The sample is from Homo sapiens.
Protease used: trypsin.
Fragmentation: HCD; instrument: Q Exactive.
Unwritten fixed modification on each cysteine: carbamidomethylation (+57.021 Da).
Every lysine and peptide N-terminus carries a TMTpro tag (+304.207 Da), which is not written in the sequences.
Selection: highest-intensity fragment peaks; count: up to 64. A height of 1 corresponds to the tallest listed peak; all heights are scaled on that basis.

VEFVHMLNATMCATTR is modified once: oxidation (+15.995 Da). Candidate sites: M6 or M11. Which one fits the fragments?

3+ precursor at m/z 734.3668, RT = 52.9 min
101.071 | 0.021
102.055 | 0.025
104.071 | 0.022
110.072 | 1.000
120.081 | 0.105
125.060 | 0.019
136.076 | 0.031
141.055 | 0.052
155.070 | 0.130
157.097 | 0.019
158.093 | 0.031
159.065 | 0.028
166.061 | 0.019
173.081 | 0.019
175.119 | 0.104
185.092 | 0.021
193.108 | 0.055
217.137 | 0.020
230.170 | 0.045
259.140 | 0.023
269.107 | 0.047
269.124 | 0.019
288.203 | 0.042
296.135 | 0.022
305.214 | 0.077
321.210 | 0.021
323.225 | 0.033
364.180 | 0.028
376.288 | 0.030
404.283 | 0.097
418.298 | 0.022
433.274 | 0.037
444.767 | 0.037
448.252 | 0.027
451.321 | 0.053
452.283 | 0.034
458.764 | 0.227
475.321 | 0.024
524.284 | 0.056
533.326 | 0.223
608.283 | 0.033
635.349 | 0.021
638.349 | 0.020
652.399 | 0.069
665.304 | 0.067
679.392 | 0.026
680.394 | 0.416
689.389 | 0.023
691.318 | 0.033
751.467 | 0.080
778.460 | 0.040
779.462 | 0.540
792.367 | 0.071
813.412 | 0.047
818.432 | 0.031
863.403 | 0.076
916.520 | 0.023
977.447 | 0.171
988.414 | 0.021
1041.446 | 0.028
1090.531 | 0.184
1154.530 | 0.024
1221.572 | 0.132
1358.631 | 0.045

The site that agrees with b6++ at 524.284, y9+ at 1041.446 and y10+ at 1154.530 is M11 and not M6. It is on M11, making the peptide VEFVHMLNATM(+15.99)CATTR.

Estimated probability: 99%
Interpreted peaks: y1+ at 175.12, y4+ at 448.25, y5+ at 608.28, y9+ at 1041.45, y10+ at 1154.53, b1+ at 404.28, b2+ at 533.33, b3+ at 680.39, b4+ at 779.46, b5+ at 916.52, b5++ at 458.76, b6++ at 524.28, y1-NH3+ at 158.09, y2-NH3+ at 259.14, y5-NH3++ at 296.14, y6-CH4SO+ at 691.32, y7-CH4SO+ at 792.37, y8-CH4SO+ at 863.40, y9-CH4SO+ at 977.45, y10-CH4SO+ at 1090.53, y11-CH4SO+ at 1221.57, y12-CH4SO+ at 1358.63, a1+ at 376.29, a3+ at 652.40, a4+ at 751.47, HM internal at 269.11, immonium E at 102.06, immonium H at 110.07, immonium F at 120.08, whole tag at 305.21